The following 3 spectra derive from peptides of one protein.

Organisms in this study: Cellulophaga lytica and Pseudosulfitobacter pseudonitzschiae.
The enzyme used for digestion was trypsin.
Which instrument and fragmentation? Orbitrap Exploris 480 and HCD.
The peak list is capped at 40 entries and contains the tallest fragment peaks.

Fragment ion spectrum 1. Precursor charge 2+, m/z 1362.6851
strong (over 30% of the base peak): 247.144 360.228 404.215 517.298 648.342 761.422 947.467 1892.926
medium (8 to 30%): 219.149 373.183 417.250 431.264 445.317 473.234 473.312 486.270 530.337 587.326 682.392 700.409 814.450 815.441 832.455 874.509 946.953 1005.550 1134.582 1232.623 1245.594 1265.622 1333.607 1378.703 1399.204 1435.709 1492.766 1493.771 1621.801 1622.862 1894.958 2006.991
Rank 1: VFIIGSTNPSSENLMEMLLMLDAAK
Confidence in the match: 99%
Peak assignments: [(404.215, "y4"), (517.298, "y5"), (648.342, "y6"), (761.422, "y7"), (874.509, "y8"), (1005.550, "y9"), (1134.582, "y10"), (1265.622, "y11"), (1378.703, "y12"), (1492.766, "y13"), (1621.801, "y14"), (1892.926, "y17"), (946.953, "y17^2"), (2006.991, "y18"), (247.144, "b2"), (360.228, "b3"), (473.312, "b4"), (530.337, "b5"), (832.455, "b8"), (1232.623, "b12"), (700.409, "b7-18"), (814.450, "b8-18"), (815.441, "b8-17"), (219.149, "a2"), (445.317, "a4"), (431.264, "int FIIG"), (1493.771, "y13 M+1")]

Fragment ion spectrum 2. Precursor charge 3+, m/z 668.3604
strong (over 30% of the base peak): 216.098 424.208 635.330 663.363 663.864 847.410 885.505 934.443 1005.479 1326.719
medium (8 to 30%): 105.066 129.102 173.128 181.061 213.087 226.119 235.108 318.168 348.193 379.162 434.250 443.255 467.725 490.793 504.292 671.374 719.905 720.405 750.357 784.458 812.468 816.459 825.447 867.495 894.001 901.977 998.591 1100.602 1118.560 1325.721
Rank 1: SLKLDNLTIASPDMGGSKR
Confidence in the match: 99%
Peak assignments: [(504.292, "y5"), (635.330, "y6"), (318.168, "y6^2"), (750.357, "y7"), (847.410, "y8"), (424.208, "y8^2"), (934.443, "y9"), (467.725, "y9^2"), (1005.479, "y10"), (1118.560, "y11"), (901.977, "y17^2"), (671.374, "b6"), (784.458, "b7"), (885.505, "b8"), (443.255, "b8^2"), (998.591, "b9"), (867.495, "b8-18"), (434.250, "b8-18^2"), (490.793, "b9-18^2"), (173.128, "a2"), (213.087, "int PD")]

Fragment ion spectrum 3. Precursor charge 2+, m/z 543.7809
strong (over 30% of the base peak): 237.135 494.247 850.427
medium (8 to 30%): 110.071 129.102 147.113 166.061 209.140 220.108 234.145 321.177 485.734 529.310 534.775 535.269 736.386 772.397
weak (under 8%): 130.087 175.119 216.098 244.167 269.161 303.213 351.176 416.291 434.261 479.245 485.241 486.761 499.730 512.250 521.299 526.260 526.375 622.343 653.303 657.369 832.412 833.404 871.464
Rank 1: VHNNTSISSK
Confidence in the match: 99%
Peak assignments: [(147.113, "y1"), (234.145, "y2"), (321.177, "y3"), (434.261, "y4"), (521.299, "y5"), (622.343, "y6"), (736.386, "y7"), (850.427, "y8"), (494.247, "y9^2"), (237.135, "b2"), (351.176, "b3"), (653.303, "b6"), (129.102, "y1-18"), (130.087, "y1-17"), (832.412, "y8-18"), (833.404, "y8-17"), (485.241, "y9-18^2"), (485.734, "y9-17^2"), (209.140, "a2"), (534.775, "p-18^2"), (535.269, "p-17^2"), (216.098, "int NT"), (110.071, "immonium H")]

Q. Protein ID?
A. ribose-phosphate diphosphokinase (Celly_1774, F0RBH5, Cellulophaga lytica).

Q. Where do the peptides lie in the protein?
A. VFIIGSTNPSSENLMEMLLMLDAAK (57-81), SLKLDNLTIASPDMGGSKR (160-178), VHNNTSISSK (301-310).

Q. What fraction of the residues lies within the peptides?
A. Together they cover 54 out of 313 residues (17%).